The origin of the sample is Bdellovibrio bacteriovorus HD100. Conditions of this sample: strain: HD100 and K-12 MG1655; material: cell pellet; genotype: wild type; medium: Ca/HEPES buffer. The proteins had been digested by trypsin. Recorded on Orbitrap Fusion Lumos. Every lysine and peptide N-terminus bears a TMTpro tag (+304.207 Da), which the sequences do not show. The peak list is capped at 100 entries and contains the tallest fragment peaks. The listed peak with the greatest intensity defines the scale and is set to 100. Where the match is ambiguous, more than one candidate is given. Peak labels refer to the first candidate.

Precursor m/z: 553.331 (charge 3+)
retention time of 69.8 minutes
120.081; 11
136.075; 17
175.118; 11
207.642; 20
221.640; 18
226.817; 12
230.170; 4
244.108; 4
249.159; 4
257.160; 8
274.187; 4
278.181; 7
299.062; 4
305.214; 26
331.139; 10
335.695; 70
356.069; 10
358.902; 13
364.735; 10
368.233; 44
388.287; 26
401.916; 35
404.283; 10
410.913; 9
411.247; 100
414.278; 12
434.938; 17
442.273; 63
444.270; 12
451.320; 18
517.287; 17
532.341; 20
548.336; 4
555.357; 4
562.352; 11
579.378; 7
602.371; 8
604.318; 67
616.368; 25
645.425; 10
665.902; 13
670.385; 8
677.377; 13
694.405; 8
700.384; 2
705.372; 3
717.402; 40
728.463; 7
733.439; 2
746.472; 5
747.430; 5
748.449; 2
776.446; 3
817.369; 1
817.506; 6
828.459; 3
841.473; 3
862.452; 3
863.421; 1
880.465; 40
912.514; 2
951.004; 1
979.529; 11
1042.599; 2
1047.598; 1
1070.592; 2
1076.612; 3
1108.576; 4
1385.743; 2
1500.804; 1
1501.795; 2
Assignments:
120.081,immonium F
305.214,tag ion
404.283,b1
451.320,y1
532.341,b2
562.352,y2-NH3
579.378,y2
645.425,b3
677.377,y3-NH3
694.405,y3
728.463,b4-H2O
746.472,b4
817.506,b5
841.473,y4
912.514,y5
Sequence: VQLTAFDQK (0.90)
Modifications: only the fixed ones; Formula: C63[13C]14H126N14[15N]4O21; Calculated mass: 1656.9696 Da; Intensity explained: 16%; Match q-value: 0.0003; Source protein: Uncharacterized protein (Bd3742, Q6MH21); Protein positions: 123-131; Measured neutral mass: 1656.971 Da; Order taken from the database: none
Probably mixed in: HLDKEVYLSGWVR [z=4] - y1 175.118, y2 274.187, y4 517.287, b2 555.357, y5 604.318, b3 670.385, y6 717.402, y7 880.465, y8 979.529, y9 1108.576